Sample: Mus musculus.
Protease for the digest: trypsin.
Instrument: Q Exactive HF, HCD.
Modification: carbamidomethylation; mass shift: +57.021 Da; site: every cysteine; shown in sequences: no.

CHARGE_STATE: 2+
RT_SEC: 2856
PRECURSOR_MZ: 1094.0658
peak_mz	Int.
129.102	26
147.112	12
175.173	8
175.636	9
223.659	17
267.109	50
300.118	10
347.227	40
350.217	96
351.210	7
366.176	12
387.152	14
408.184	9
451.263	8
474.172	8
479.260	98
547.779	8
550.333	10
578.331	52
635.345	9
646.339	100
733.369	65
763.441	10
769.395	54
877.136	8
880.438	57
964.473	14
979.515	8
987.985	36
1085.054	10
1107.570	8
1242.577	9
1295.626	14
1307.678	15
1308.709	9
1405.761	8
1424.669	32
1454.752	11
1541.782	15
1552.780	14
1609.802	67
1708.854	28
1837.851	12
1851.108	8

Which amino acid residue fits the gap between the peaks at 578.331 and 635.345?
The gap is 57.014, which matches glycine (G), residue mass 57.021.

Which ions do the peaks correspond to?
129.102: y1-H2O; 147.112: y1; 267.109: HE internal; 300.118: PSD internal; 347.227: y3; 350.217: b3; 366.176: HEV internal; 387.152: SPSD internal; 451.263: a4; 479.260: b4; 550.333: a5; 578.331: b5; 635.345: b6; 646.339: y6; 733.369: y7; 763.441: b7; 880.438: y8; 964.473: b18++; 979.515: b9; 987.985: y18++; 1085.054: parent-H2O++; 1107.570: y10; 1295.626: y12; 1307.678: b12; 1424.669: y13; 1454.752: b13; 1541.782: b14; 1552.780: y14; 1609.802: y15; 1708.854: y16

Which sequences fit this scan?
{"VIHEVGKESTNIFSPSDSLK": "near certain"}

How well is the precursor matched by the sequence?
The expected m/z is 1094.0682, making the error -2.2 ppm.

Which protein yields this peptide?
Ataxin-10 (Atxn10, P28658), residues 339 to 358.

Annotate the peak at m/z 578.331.
You are looking at b5 at m/z 578.331, which corresponds to the first 5 residues (VIHEV), charge 1+.